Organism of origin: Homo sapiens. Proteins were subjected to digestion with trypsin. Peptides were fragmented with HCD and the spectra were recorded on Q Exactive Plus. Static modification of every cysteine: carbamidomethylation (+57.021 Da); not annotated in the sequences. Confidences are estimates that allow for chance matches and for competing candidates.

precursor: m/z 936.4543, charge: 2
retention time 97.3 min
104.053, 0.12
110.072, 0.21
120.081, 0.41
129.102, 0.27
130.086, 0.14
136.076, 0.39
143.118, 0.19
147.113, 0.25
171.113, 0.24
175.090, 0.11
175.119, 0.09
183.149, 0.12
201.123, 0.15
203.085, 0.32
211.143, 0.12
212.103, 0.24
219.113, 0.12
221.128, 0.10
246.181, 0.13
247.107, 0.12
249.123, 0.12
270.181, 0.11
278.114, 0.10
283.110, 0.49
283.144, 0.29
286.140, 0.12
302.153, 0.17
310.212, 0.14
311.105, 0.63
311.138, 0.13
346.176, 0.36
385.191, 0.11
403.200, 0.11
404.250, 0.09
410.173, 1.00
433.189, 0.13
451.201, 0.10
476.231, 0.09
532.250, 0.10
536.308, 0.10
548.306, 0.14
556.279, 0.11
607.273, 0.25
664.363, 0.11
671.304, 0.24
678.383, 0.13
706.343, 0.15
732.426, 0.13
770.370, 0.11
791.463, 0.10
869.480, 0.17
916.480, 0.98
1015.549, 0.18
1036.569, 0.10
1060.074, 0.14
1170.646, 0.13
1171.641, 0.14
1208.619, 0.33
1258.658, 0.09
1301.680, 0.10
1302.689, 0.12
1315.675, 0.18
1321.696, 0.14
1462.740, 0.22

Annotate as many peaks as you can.
147.113 [y1]; 246.181 [y2]; 476.231 [y4]; 607.273 [y5]; 706.343 [y6]; 916.480 [y8]; 1015.549 [y9]; 1258.658 [y11]; 1315.675 [y12]; 1462.740 [y13]; 311.105 [b2]; 410.173 [b3]; 129.102 [y1-H2O]; 130.086 [y1-NH3]; 247.107 [b2-CH4SO]; 346.176 [b3-CH4SO]; 283.110 [a2]; 183.149 [int PL-CO]; 211.143 [int PL]; 310.212 [int VPL]; 556.279 [int PLVMD]; 671.304 [int PLVMDD]; 104.053 [imm(M)]; 120.081 [imm(F)]; 136.076 [imm(Y)]

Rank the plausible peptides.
{"M[+15.9949]YVFGGWVPLVMDDVK": "99%"}

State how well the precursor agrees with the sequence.
Against the calculated m/z of 936.4572, the error is -3.1 ppm.

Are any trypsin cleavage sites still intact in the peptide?
There are none.